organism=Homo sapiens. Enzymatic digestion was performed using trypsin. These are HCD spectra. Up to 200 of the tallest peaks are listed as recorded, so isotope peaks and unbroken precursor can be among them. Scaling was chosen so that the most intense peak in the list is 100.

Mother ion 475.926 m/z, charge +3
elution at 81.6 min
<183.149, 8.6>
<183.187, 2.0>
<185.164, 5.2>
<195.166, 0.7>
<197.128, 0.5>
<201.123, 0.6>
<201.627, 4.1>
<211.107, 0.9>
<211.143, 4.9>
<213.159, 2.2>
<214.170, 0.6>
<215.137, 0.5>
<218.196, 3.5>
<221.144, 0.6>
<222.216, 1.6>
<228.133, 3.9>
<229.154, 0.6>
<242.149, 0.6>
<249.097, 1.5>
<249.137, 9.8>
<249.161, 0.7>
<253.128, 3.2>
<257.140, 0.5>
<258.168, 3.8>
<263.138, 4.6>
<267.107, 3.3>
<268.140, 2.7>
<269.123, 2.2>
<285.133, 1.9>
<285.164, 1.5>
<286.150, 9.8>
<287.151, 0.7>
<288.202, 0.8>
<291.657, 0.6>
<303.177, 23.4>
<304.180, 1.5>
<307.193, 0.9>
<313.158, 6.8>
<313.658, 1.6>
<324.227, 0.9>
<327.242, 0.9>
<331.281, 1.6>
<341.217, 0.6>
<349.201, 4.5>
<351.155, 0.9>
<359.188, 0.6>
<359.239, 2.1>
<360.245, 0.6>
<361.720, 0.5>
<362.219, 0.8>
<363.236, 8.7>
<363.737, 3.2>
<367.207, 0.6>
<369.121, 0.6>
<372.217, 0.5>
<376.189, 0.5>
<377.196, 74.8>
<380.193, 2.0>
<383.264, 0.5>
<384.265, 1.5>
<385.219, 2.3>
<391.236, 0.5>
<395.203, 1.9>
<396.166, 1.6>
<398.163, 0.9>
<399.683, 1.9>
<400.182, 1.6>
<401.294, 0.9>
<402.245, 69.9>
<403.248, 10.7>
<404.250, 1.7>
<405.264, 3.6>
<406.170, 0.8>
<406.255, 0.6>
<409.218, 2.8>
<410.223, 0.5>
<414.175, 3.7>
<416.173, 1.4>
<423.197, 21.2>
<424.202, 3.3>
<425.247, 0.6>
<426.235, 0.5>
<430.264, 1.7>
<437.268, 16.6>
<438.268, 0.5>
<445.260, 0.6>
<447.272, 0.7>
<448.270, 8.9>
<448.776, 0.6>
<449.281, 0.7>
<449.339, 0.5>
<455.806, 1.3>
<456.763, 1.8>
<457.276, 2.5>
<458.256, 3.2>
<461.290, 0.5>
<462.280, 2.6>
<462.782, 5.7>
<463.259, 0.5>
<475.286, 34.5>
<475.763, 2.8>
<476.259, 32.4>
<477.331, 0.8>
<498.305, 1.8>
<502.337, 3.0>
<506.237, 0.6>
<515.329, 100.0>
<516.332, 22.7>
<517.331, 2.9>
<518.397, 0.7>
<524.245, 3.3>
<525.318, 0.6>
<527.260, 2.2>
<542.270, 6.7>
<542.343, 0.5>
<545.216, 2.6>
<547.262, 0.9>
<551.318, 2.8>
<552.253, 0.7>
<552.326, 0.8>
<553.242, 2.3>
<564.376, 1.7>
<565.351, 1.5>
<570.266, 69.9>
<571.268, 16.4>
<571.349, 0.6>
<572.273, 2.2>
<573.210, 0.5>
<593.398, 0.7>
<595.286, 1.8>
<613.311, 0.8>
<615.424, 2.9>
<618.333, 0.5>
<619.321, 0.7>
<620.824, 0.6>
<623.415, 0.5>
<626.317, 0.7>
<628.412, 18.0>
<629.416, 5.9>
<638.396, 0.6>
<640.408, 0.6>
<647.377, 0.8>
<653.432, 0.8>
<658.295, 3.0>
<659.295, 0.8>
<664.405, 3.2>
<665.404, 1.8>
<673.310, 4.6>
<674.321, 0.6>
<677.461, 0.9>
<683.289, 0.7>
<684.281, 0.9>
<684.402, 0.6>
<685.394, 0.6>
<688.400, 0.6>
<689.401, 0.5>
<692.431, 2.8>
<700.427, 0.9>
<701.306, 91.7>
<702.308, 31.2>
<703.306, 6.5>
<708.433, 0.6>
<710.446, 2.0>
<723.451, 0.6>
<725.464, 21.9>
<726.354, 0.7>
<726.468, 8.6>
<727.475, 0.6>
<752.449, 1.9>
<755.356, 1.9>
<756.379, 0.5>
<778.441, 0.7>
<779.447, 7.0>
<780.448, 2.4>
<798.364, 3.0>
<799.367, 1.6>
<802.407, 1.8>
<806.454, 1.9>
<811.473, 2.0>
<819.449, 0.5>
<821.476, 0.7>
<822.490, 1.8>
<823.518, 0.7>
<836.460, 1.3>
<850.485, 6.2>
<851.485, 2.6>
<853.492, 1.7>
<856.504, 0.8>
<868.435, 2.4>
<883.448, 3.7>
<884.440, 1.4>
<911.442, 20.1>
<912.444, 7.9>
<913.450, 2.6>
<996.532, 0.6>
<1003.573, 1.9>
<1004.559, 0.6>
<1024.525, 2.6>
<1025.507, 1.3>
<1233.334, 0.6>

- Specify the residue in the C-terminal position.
  Arginine (R).

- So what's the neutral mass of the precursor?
  Taking the proton mass 1.00728 off the m/z and then multiplying by 3 gives 1424.756 Da.

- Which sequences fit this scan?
  [+43.0058]-IEHFMPLLVQR, near certain

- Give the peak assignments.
  183.149 (internal PL-CO), 185.164 (internal LV-CO), 201.627 (y3++), 211.143 (internal PL), 213.159 (internal LV), 228.133 (internal VQ), 249.097 (internal EH-H2O), 257.140 (internal HF-CO), 258.168 (y4++), 267.107 (internal EH), 285.133 (internal HF), 285.164 (y2-H2O), 286.150 (y2-NH3), 287.151 (y2-NH3 M+1), 303.177 (y2), 304.180 (y2 M+1), 324.227 (internal PLL), 341.217 (internal LVQ), 351.155 (b5++), 363.236 (y6++), 363.737 (y6++ M+1), 385.219 (y3-NH3), 395.203 (a3), 396.166 (internal EHF-H2O), 399.683 (b6++), 400.182 (b6++ M+1), 402.245 (y3), 403.248 (y3 M+1), 404.250 (y3 M+2), 414.175 (internal EHF), 416.173 (internal HFM), 423.197 (b3), 424.202 (b3 M+1), 498.305 (y4-NH3), 515.329 (y4), 516.332 (y4 M+1), 517.331 (y4 M+2), 542.270 (a4), 545.216 (internal EHFM), 552.253 (b4-H2O), 570.266 (b4), 571.268 (b4 M+1), 572.273 (b4 M+2), 628.412 (y5), 629.416 (y5 M+1), 673.310 (a5), 683.289 (b5-H2O), 701.306 (b5), 702.308 (b5 M+1), 703.306 (b5 M+2), 708.433 (y6-NH3), 725.464 (y6), 726.468 (y6 M+1), 727.475 (y6 M+2), 798.364 (b6), 799.367 (b6 M+1), 856.504 (y7), 883.448 (a7), 911.442 (b7), 912.444 (b7 M+1), 913.450 (b7 M+2), 996.532 (a8), 1003.573 (y8), 1024.525 (b8)

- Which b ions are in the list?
  b3, b4, b5, b6, b7 and b8.

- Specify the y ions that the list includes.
  y2, y3, y4, y5, y6, y7 and y8.

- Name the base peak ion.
  m/z 515.329 is y4: the last 4 residues (LVQR), charge 1+.